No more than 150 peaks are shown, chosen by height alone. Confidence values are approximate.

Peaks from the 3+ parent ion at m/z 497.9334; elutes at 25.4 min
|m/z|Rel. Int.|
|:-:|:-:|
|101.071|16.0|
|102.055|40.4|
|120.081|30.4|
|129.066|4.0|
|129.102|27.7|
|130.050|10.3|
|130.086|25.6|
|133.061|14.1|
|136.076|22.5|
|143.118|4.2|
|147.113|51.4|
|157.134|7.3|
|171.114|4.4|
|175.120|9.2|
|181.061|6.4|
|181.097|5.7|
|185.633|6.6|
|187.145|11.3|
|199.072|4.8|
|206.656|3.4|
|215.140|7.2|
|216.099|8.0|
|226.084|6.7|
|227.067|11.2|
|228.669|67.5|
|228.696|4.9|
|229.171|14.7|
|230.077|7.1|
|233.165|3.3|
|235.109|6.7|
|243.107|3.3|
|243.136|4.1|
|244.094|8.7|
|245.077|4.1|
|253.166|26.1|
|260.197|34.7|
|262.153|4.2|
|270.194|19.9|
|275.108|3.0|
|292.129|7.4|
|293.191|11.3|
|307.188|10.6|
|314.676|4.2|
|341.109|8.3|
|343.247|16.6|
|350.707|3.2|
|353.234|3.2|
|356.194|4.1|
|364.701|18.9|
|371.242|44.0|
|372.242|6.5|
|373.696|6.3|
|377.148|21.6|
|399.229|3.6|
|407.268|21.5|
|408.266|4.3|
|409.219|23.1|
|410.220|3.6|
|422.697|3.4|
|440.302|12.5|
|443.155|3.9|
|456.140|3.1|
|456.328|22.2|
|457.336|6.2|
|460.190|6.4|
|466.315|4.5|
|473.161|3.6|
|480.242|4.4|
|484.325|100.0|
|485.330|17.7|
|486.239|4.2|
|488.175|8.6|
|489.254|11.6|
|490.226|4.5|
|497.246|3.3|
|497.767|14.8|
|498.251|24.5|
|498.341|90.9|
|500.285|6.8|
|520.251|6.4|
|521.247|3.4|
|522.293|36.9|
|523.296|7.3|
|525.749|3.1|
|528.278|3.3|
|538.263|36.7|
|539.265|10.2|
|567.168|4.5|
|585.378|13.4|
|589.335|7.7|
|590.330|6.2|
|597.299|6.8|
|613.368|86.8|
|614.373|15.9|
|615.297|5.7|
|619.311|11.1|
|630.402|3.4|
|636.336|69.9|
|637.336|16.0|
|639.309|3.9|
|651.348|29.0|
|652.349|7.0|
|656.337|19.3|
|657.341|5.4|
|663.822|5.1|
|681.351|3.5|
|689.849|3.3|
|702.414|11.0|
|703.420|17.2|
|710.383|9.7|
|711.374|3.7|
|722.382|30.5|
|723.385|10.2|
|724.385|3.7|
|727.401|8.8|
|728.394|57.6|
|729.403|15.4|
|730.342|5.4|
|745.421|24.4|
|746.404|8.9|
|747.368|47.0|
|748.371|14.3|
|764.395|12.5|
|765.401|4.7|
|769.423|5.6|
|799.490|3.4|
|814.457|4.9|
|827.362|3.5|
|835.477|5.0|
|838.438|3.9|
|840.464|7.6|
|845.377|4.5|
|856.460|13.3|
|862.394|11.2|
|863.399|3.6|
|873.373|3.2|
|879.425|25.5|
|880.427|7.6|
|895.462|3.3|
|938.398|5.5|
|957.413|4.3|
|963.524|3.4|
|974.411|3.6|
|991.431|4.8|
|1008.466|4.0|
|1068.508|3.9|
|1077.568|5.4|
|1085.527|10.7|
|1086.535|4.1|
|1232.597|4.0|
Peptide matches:
#1 LRTLEDQNDFLK: almost certain, 99%
PTMs: none
Elemental formula: C65H106N18O22
Calculated monoisotopic mass: 1490.7729 Da
Precursor mass error: +3.7 ppm
Matched intensity: 58%
Bonds covered: 11 of 11
Organism: Cellulophaga lytica
Measured neutral mass: 1490.778 Da
Fragment ions:
- b4, 484.325
- b5, 613.368
- y5, 636.336
- b6, 728.394
- y1, 147.113
- y6-NH3, 747.368
- b3, 371.242
- immonium E, 102.055
- y4, 522.293
- y2, 260.197
- immonium F, 120.081
- y1-H2O, 129.102
- b2-NH3, 253.166
- y1-NH3, 130.086
- y7, 879.425
- a4, 456.328
- int NDF, 377.148
- y3, 407.268
- b2, 270.194
- b6^2, 364.701
- b4 13C, 485.330
- a3, 343.247
- y5 13C, 637.336
- immonium Q, 101.071
- b5 13C, 614.373
- b6 13C, 729.403
- y6-NH3 13C, 748.371
- a5, 585.378
- b7, 856.460
- y6, 764.395
- int TL-CO, 187.145
- y7-NH3, 862.394
- int ED-H2O, 227.067
- y5-NH3, 619.311
- b9, 1085.527
- b5^2, 307.188
- b6-H2O, 710.383
- int DQ, 244.094
- int DQ-CO, 216.099
- y7 13C, 880.427
- y4 13C, 523.296
- int TL, 215.140
- int ND, 230.077
- int RTLE, 500.285
- b3 13C, 372.242
- y6-H2O^2, 373.696
- a4 13C, 457.336
- y8-NH3, 991.431
- y6 13C, 765.401
- b4-H2O, 466.315
- int ED, 245.077
- b9 13C, 1086.535
- int LE, 243.136
- b10, 1232.597
- y8, 1008.466
- b9-NH3, 1068.508
- b7-H2O, 838.438
- b6-NH3, 711.374
- y7-NH3 13C, 863.399
- int DQND, 473.161
- y11^2, 689.849
- int QN, 243.107
- b3-H2O, 353.234
Probably co-isolated: VADKNGAIALEFSR (3+), giving b2 171.114, y1 175.120, y2 262.153, y3 409.219, b5 528.278, y4 538.263, y5 651.348, b7 656.337, y6 722.382, b8 769.423, b9 840.464, y9 963.524, y10 1077.568

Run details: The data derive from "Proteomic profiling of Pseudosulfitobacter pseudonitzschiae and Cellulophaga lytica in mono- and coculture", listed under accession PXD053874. Organisms in this study: Cellulophaga lytica and Pseudosulfitobacter pseudonitzschiae. The digestion used trypsin. The measurements used Orbitrap Exploris 480 as the mass spectrometer and HCD for fragmentation.